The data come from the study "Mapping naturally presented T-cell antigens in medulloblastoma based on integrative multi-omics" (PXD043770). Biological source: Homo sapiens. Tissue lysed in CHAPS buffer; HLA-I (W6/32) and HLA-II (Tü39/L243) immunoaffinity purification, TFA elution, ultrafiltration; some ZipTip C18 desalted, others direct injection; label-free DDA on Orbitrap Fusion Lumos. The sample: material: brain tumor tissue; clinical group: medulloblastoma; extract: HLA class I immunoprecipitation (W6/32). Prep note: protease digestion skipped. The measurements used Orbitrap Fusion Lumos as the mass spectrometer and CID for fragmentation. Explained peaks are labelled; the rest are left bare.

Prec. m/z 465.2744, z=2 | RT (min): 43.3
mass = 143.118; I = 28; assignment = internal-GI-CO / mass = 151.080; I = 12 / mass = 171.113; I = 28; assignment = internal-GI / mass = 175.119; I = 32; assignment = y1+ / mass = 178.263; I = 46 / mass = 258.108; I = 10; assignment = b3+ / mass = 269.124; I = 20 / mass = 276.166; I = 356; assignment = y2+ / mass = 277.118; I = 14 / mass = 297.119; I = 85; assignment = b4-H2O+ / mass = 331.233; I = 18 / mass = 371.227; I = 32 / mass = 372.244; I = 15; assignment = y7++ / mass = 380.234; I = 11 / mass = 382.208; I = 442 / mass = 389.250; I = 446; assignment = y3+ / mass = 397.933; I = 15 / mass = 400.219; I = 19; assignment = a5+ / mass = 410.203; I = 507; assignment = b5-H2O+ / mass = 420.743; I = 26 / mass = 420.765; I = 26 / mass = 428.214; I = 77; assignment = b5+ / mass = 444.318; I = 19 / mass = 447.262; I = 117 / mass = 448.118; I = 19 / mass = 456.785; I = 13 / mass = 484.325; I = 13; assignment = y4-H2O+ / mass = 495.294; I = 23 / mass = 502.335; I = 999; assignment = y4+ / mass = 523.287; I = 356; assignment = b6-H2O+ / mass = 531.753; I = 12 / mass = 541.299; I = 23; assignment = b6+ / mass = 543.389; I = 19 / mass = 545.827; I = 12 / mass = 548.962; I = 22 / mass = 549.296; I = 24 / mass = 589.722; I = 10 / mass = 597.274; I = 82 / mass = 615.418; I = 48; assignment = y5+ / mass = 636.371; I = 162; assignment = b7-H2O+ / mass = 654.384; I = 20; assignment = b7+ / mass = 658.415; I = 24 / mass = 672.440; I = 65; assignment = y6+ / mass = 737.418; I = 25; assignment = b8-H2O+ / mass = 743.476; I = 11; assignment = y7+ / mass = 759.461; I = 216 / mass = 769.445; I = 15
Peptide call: EGAGILLTR - 99%
Calculated monoisotopic mass: 928.5342 Da
Share of listed intensity explained: 72%
Backbone bonds with an ion: 7 of 8
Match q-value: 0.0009
Protein: Mitochondrial import inner membrane translocase subunit Tim17-A (TIMM17A, Q99595)
Protein positions: 127-135
Neutral mass: 928.534 Da